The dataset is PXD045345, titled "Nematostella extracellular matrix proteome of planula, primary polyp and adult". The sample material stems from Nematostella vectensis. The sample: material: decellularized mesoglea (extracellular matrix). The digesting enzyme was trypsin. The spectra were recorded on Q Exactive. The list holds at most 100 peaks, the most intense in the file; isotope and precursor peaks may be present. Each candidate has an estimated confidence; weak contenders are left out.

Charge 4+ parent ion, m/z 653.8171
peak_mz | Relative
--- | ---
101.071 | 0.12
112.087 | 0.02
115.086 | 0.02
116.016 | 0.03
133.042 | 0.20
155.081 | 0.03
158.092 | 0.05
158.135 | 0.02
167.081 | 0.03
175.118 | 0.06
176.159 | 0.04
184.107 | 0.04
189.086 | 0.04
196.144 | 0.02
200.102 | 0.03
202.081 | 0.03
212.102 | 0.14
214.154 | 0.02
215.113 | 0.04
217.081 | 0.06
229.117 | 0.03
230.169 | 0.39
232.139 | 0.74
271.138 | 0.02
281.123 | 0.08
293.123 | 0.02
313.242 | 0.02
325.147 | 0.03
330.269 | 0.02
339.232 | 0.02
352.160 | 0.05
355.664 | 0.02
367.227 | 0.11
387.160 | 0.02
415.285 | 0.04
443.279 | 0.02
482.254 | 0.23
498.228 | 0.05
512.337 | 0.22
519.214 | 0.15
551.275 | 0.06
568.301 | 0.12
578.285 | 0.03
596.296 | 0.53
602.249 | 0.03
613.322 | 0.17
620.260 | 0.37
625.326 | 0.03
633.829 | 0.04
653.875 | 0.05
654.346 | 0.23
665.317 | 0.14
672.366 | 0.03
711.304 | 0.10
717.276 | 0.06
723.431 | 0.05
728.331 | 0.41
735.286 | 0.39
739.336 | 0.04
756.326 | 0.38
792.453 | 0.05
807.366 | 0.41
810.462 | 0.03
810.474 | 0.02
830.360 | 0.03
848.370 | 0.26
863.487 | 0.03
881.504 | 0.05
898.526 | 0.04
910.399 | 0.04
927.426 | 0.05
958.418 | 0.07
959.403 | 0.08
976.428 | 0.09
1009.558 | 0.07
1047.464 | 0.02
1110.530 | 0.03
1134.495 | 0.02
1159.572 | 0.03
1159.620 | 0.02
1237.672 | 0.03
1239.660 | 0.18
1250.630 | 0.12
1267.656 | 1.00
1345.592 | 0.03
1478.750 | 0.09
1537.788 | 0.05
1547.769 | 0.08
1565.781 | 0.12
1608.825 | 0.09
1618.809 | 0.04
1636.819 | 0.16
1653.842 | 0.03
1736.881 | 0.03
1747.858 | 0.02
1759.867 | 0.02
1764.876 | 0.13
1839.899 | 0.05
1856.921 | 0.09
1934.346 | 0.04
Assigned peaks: y1 175.118, y2 232.139, y5 519.214, y6 620.260, y7 735.286, y8 848.370, y9 976.428, y10 1047.464, y11 1134.495, y13 1345.592, y15 1759.867, y16 1856.921, b1 367.227, b2 482.254, b3 596.296, b4 756.326, b6 910.399, b7 1267.656, b9 1478.750, b10 1565.781, b11 1636.819, b12 1764.876, y1-NH3 158.092, y2-NH3 215.113, y4-NH3 387.160, y6-H2O 602.249, y7-H2O 717.276, y8-H2O 830.360, y9-H2O 958.418, y9-NH3 959.403, y16-NH3 1839.899, b3-H2O 578.285, b7-NH3 1250.630, b7-H2O²⁺ 625.326, b10-H2O 1547.769, b11-H2O 1618.809, b12-NH3 1747.858, a1 339.232, a3 568.301, a4 728.331, a7 1239.660, a10 1537.788, a11 1608.825, a12 1736.881, internal-PG 155.081, internal-PN-CO 184.107, internal-DT-CO 189.086, internal-AQ 200.102, internal-NS 202.081, internal-PN 212.102, internal-DT 217.081, internal-LD 229.117, internal-GK[TMT6plex] 415.285, internal-PNSAQ 498.228, internal-PGK[TMT6plex] 512.337, internal-C[Carbamidomethyl]PGK[TMT6plex] 672.366, internal-PGK[TMT6plex]PN 723.431, internal-PGK[TMT6plex]PNS 810.462, imm(Q) 101.071, imm(R-NH3) 112.087, imm(C(cam)) 133.042, whole tag 230.169
First choice: [TMT6plex]-HDNC[Carbamidomethyl]PGK[TMT6plex]PNSAQLDTDGDGR (99%)
Modifications: a TMT 6/10/11-plex tag on the N-terminus, carbamidomethylation on C4 and a TMT 6/10/11-plex tag on K7
Formula: C100[13C]8H172N32[15N]2O39S
Share of listed intensity explained: 79%
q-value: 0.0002
Observed mass: 2611.239 Da
Order not shown by the fragments: P8-N9, D16-D18